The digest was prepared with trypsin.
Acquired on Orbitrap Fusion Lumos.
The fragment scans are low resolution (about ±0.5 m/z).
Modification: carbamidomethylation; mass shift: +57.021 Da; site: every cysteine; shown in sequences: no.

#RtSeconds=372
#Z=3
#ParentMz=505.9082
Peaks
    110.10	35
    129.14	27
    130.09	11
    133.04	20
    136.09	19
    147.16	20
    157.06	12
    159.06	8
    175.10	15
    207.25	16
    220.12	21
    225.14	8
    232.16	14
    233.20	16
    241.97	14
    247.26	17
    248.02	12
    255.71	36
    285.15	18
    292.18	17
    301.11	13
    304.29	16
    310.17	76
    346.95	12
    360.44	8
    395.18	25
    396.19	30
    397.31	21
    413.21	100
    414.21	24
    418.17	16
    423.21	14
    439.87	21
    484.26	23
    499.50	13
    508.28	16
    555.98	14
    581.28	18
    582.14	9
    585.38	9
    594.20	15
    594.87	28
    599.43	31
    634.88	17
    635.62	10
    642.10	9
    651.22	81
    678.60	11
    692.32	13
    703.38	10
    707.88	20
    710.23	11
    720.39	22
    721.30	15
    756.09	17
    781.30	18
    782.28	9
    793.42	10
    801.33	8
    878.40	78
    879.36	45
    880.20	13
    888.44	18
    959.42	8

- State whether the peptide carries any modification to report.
  No, nothing to report.

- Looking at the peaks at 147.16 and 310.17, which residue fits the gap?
  The spacing of 163.01 matches tyrosine (Y), whose residue mass is 163.06.

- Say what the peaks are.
  y1 +K (147.16); y2 +Y (310.17); y6 (793.42); y9++ +TTD (555.98); y10++ +S (599.43); y11++ +A (634.88); y12++ +S (678.60); y1-H2O (129.14); y2-H2O (292.18); b3-H2O (301.11); a1 (133.04); a2 (220.12); imm(Y) (136.09)

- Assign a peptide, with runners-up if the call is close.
  CSASTTDLRVDYK (0.99)

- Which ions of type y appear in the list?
  y1, y2, y6, y9, y10, y11 and y12.

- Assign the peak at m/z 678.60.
  At m/z 678.60 the ion is y12++, which denotes the last 12 residues (SASTTDLRVDYK), charge 2+.

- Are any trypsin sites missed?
  Cleavage was missed after R9, for a total of 1.